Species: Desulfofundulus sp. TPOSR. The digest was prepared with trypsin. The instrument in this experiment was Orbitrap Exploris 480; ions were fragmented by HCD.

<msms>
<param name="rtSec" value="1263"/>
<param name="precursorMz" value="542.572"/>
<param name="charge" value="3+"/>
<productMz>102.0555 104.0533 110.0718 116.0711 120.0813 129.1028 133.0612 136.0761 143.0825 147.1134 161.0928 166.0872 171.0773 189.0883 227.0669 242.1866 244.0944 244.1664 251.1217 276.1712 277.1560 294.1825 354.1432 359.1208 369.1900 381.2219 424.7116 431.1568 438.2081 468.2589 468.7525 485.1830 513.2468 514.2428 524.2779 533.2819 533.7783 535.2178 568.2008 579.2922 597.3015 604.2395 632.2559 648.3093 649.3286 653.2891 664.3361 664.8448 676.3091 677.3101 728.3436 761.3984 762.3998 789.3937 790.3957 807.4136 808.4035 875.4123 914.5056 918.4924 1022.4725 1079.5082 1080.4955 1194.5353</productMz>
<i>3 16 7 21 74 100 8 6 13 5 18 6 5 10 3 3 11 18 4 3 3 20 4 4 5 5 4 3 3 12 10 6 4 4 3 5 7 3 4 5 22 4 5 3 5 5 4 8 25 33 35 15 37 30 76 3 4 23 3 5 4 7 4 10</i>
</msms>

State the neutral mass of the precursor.
Applying (m/z − 1.00728) × 3 yields 1624.694 Da.

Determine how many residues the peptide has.
The peptide is 14 residues long.

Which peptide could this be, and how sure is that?
STDQDGFFMESHPK
How sure: 99%

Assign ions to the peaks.
Imm-E 102.0555, Imm-M 104.0533, Imm-H 110.0718, Imm-F 120.0813, y(1)-H2O 129.1028, y(1) 147.1134, a(2) 161.0928, b(2)-H2O 171.0773, b(2) 189.0883, y(2) 244.1664, internal-ESH 354.1432, internal-DQD 359.1208, y(3) 381.2219, y(7)++ 438.2081, y(4) 468.2589, internal-MESH 485.1830, y(5)-H2O 579.2922, y(5) 597.3015, y(11)-NH3++ 653.2891, y(6) 728.3436, y(7) 875.4123, y(8) 1022.4725, y(9) 1079.5082, y(10) 1194.5353

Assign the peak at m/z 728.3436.
Ion y(6) is the peak at m/z 728.3436: the last 6 residues (MESHPK), charge 1+.

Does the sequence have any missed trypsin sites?
No.

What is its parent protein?
Heterodisulfide reductase subunit A (SAMN02745219_00919, A0A1M6DHM5, Desulfofundulus thermosubterraneus), residues 312 to 325.